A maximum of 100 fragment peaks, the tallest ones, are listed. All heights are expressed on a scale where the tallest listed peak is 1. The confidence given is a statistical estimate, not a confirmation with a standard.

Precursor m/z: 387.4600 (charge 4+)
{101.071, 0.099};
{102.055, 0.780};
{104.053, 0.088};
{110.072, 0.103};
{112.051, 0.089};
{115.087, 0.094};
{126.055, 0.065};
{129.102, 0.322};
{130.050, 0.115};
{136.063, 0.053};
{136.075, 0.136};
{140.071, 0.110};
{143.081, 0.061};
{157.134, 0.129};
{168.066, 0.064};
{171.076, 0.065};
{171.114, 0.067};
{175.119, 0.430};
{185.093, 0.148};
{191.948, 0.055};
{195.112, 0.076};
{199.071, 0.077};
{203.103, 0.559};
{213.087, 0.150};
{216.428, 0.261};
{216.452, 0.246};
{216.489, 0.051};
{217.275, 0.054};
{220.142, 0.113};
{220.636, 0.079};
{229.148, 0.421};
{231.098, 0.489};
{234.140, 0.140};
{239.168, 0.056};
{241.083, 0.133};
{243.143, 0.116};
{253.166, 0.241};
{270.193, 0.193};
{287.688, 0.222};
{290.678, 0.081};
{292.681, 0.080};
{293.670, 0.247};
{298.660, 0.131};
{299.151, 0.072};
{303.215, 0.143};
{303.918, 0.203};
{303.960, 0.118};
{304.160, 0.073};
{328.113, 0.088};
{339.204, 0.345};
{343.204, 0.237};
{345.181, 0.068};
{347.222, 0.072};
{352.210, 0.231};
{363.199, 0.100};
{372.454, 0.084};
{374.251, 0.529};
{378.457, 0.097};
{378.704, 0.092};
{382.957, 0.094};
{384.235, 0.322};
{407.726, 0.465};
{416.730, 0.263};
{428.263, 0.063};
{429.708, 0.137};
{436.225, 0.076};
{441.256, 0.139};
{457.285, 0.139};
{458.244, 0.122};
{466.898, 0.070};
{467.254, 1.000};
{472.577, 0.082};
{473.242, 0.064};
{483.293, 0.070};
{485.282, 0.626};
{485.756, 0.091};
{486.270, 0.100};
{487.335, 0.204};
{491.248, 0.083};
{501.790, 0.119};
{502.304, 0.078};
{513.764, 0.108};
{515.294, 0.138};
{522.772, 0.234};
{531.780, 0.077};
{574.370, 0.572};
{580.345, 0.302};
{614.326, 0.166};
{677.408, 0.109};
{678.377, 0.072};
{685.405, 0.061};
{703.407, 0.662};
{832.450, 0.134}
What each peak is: y1 at 175.119, y2 at 303.215, y3 at 374.251, y4 at 487.335, y5 at 574.370, y5 2+ at 287.688, y6 at 703.407, y6 2+ at 352.210, y7 at 832.450, y7 2+ at 416.730, y8 2+ at 467.254, y9 2+ at 531.780, b2 at 270.193, b3 at 384.235, b4 at 485.282, b4 2+ at 243.143, b5 at 614.326, b12 3+ at 458.244, y6-H2O at 685.405, y6-H2O 2+ at 343.204, y7-H2O 2+ at 407.726, y9-H2O 2+ at 522.772, b2-NH3 at 253.166, b4-H2O 2+ at 234.140, b5-H2O 2+ at 298.660, b5-NH3 2+ at 299.151, p-H2O 4+ at 382.957, TE-CO internal at 203.103, TE-H2O internal at 213.087, TE internal at 231.098, immonium E at 102.055
Best match: LRNTETEESLAKR
Conf.: 99%
PTMs: none | Molecular formula: C63H111N21O24 | Theoretical neutral mass: 1545.8111 Da | Share of listed intensity explained: 57% | Bonds covered: 11 of 12 | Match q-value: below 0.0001 | Observed mass: 1545.811 Da | Order not shown by the fragments: L1-R2

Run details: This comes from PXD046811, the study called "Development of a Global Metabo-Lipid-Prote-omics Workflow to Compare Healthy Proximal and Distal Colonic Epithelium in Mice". Derived from Mus musculus. Sample conditions: genotype: wild type; health: healthy. Proteolysis was carried out with trypsin. Instrument and fragmentation method: Q Exactive HF-X, HCD.